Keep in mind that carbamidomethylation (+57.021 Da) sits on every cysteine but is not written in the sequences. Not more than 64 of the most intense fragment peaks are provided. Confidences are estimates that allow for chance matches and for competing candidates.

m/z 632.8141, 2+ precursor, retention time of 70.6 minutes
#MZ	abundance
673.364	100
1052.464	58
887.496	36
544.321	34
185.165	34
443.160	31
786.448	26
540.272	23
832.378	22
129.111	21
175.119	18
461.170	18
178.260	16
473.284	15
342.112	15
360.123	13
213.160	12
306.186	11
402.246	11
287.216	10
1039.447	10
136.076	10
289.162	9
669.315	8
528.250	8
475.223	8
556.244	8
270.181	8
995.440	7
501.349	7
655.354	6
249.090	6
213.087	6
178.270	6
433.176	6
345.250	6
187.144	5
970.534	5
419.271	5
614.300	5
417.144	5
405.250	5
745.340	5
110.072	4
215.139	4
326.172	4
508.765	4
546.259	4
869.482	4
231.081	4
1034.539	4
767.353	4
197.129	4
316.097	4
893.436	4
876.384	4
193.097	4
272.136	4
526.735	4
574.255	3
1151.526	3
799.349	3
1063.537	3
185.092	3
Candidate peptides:
#1 ETM[+15.9949]TIEAAINR - 0.99
PTMs: oxidation on M3
Formula: C51H89N15O20S
Bonds covered: 9 of 10
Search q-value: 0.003
From protein: Proline--tRNA ligase (proS, Q2K9R4)
Species: Rhizobium etli
Order not fixed by the main ion series: E1-T2
Marked peaks: {"175.12": "y1 +R", "289.16": "y2 +N", "402.25": "y3 +I", "473.28": "y4 +A", "544.32": "y5 +A", "673.36": "y6 +E", "786.45": "y7 +I", "887.50": "y8 +T", "1034.54": "y9 +M[+15.9949]", "272.14": "y2-NH3", "655.35": "y6-H2O", "869.48": "y8-H2O", "970.53": "y9-CH4SO", "508.77": "y9-H2O^2+", "213.09": "b2-H2O", "360.12": "b3-H2O", "461.17": "b4-H2O", "574.26": "b5-H2O", "187.14": "int(TI-CO)", "197.13": "int(TI-H2O)", "215.14": "int(TI)", "231.08": "int(TM[+15.9949]-H2O)", "249.09": "int(TM[+15.9949])"}

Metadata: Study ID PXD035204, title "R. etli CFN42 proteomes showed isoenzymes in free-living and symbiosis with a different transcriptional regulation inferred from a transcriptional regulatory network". The origin of the sample is Rhizobium etli CFN 42. Conditions of this sample: strain: CFN42; material: free-living cells; setting: free-living culture; time: 6 h growth; medium: minimal medium with ammonium chloride and succinate. Proteolytic enzyme: trypsin. The spectra come from LTQ, and fragmentation was by HCD.